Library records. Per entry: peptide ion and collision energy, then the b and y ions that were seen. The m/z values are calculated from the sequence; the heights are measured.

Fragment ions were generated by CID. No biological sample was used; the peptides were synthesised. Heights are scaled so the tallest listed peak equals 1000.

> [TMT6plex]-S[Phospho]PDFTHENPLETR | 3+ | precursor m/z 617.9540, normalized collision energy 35
```
(175.119,20) = y1
(259.650,20) = y4++
(276.167,630) = y2
(308.177,30) = y5++
(397.169,360) = b1
(405.209,50) = y3
(429.719,50) = y7++
(494.221,40) = b2
(498.249,600) = y8++
(518.293,100) = y4
(548.773,130) = y9++
(562.237,590) = b7++
(609.248,420) = b3
(619.258,20) = b8++
(622.307,80) = y10++
(667.784,90) = b9++
(679.820,30) = y11++
(724.326,110) = b10++
(728.347,890) = y12++
(729.389,1000) = y6
(756.317,150) = b4
(788.848,630) = b11++
(839.372,480) = b12++
(857.364,50) = b5
(858.432,600) = y7
(994.423,20) = b6
(995.490,120) = y8
(1096.538,10) = y9
(1123.466,20) = b7
(1237.509,30) = b8
```

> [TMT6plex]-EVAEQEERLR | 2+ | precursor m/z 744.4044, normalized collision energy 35
```
(288.203,194) = y2
(359.213,355) = b1
(444.304,548) = y3
(458.281,258) = b2
(529.318,258) = b3
(565.302,645) = y9++
(573.347,548) = y4
(600.807,226) = b8++
(657.349,548) = b9++
(658.361,1000) = b4
(702.389,129) = y5
(786.419,323) = b5
(830.448,452) = y6
(915.462,936) = b6
(959.490,97) = y7
(1030.528,161) = y8
(1044.505,774) = b7
(1129.596,355) = y9
(1200.606,226) = b8
(1313.690,355) = b9
```

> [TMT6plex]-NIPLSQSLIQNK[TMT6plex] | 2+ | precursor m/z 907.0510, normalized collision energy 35
```
(344.213,400) = b1
(376.276,140) = y1
(457.297,480) = b2
(490.319,100) = y2
(554.350,20) = b3
(618.377,230) = y3
(667.434,100) = b4
(678.906,30) = y10++
(731.461,170) = y4
(735.448,30) = y11++
(754.466,70) = b5
(844.545,80) = y5
(882.525,80) = b6
(931.577,160) = y6
(969.557,60) = b7
(1059.636,80) = y7
(1082.641,100) = b8
(1146.668,170) = y8
(1195.725,150) = b9
(1259.752,30) = y9
(1323.783,80) = b10
(1356.805,1000) = y10
(1437.826,50) = b11
(1469.889,70) = y11
```

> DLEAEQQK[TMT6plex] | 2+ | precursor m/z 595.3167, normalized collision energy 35
```
(229.118,130) = b2
(358.161,340) = b3
(376.276,1000) = y1
(381.221,30) = y4++
(416.740,70) = y5++
(429.198,260) = b4
(481.261,450) = y6++
(504.334,790) = y2
(537.803,100) = y7++
(558.241,510) = b5
(632.393,730) = y3
(686.299,430) = b6
(761.435,340) = y4
(814.358,510) = b7
(832.473,450) = y5
(961.515,70) = y6
```

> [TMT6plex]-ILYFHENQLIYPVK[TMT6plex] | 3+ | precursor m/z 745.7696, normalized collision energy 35
```
(286.702,10) = y3++
(343.254,40) = b1
(368.234,30) = y4++
(376.276,170) = y1
(452.268,30) = b5++
(456.338,30) = b2
(475.344,50) = y2
(516.789,60) = b6++
(572.397,820) = y3
(573.811,250) = b7++
(602.369,30) = y8++
(619.402,130) = b3
(637.840,560) = b8++
(666.890,30) = y9++
(694.382,1000) = b9++
(735.460,670) = y4
(750.924,440) = b10++
(766.470,60) = b4
(808.954,160) = y11++
(832.456,500) = b11++
(848.544,300) = y5
(880.982,70) = b12++
(890.485,50) = y12++
(903.529,100) = b5
(930.516,110) = b13++
(947.027,30) = y13++
(961.628,90) = y6
(1032.572,60) = b6
(1089.687,20) = y7
(1146.615,30) = b7
(1203.730,30) = y8
(1332.772,50) = y9
(1500.841,10) = b10
```

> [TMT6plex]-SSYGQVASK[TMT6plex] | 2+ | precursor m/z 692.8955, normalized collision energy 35
```
(317.202,210) = b1
(376.276,550) = y1
(404.234,260) = b2
(409.750,10) = y6++
(463.308,660) = y2
(491.282,30) = y7++
(534.345,1000) = y3
(567.298,380) = b3
(624.319,240) = b4
(633.413,530) = y4
(752.378,800) = b5
(761.472,180) = y5
(818.493,710) = y6
(851.446,730) = b6
(922.483,550) = b7
(981.557,340) = y7
(1009.515,280) = b8
(1068.589,420) = y8
```

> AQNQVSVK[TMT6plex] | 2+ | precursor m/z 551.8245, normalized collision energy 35
```
(200.103,50) = b2
(314.146,40) = b3
(331.226,20) = y4++
(376.276,740) = y1
(395.255,10) = y5++
(442.204,140) = b4
(452.277,260) = y6++
(475.344,200) = y2
(516.306,30) = y7++
(541.273,380) = b5
(562.376,1000) = y3
(628.305,80) = b6
(661.445,330) = y4
(727.373,170) = b7
(789.503,60) = y5
(903.546,140) = y6
```

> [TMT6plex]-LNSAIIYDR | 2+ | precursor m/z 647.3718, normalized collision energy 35
```
(290.146,20) = y2
(343.254,160) = b1
(419.227,20) = y7++
(453.209,60) = y3
(457.297,80) = b2
(544.329,80) = b3
(566.293,70) = y4
(615.366,1000) = b4
(679.377,70) = y5
(728.450,510) = b5
(750.414,60) = y6
(837.446,120) = y7
(841.534,480) = b6
(951.489,380) = y8
(1004.598,110) = b7
(1119.625,990) = b8
```

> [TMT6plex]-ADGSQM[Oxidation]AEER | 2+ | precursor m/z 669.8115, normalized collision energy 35
```
(304.162,600) = y2
(416.234,1000) = b2
(923.389,800) = y8
(1035.461,600) = b8
(1164.504,200) = b9
```

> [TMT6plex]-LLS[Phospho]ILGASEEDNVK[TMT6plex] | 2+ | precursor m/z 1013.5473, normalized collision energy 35
```
(343.254,106) = b1
(376.276,588) = y1
(456.338,153) = b2
(475.344,59) = y2
(525.269,271) = y7++
(560.788,59) = y8++
(589.387,341) = y3
(623.337,24) = b3
(645.841,94) = y10++
(702.383,129) = y11++
(704.414,94) = y4
(736.421,94) = b4
(785.882,235) = y12++
(833.457,282) = y5
(842.424,153) = y13++
(849.505,294) = b5
(906.526,259) = b6
(962.499,459) = y6
(977.563,1000) = b7
(1049.531,118) = y7
(1064.595,118) = b8
(1120.568,94) = y8
(1177.590,459) = y9
(1193.638,24) = b9
(1290.674,259) = y10
(1322.681,106) = b10
(1403.758,188) = y11
(1437.708,129) = b11
(1551.750,35) = b12
(1570.756,59) = y12
(1650.819,94) = b13
(1683.840,47) = y13
```

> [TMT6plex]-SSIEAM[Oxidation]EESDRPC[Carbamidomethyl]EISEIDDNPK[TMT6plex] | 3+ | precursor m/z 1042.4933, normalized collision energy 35
```
(376.276,267) = y1
(473.328,267) = y2
(517.318,67) = b3
(587.371,600) = y3
(646.361,133) = b4
(702.398,333) = y4
(817.425,67) = y5
(869.385,67) = b13++
(901.451,800) = y13++
(930.509,67) = y6
(933.906,133) = b14++
(958.965,133) = y14++
(990.448,133) = b15++
(993.476,133) = b7
(1002.481,200) = y15++
(1059.552,67) = y7
(1067.002,200) = y16++
(1098.485,133) = b17++
(1122.519,133) = b8
(1131.523,67) = y17++
(1146.584,67) = y8
(1155.027,67) = b18++
(1212.541,733) = b19++
(1240.560,200) = y19++
(1259.668,67) = y9
(1270.054,1000) = b20++
(1324.578,267) = b10
(1327.076,200) = b21++
```

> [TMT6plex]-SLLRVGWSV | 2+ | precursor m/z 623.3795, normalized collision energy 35
```
(317.202,154) = b1
(350.239,308) = b4++
(391.198,77) = y3
(428.284,77) = b6++
(430.286,308) = b2
(521.324,385) = b7++
(543.370,231) = b3
(564.840,1000) = b8++
(699.471,77) = b4
(703.389,154) = y6
(816.473,308) = y7
(929.557,308) = y8
(1041.641,77) = b7
```

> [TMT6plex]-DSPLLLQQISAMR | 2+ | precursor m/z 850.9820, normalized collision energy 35
```
(306.159,22) = y2
(345.197,611) = b1
(353.189,22) = y6++
(377.197,178) = y3
(432.229,422) = b2
(464.229,144) = y4
(473.761,200) = y8++
(529.282,67) = b3
(530.303,33) = y9++
(577.313,144) = y5
(586.845,89) = y10++
(635.371,33) = y11++
(642.366,500) = b4
(678.887,44) = y12++
(705.371,222) = y6
(755.450,811) = b5
(833.430,678) = y7
(868.534,522) = b6
(946.514,600) = y8
(996.593,322) = b7
(1059.598,378) = y9
(1124.651,289) = b8
(1172.682,89) = y10
(1237.735,189) = b9
(1269.735,1000) = y11
(1324.767,211) = b10
(1356.767,833) = y12
(1395.804,67) = b11
(1526.845,233) = b12
```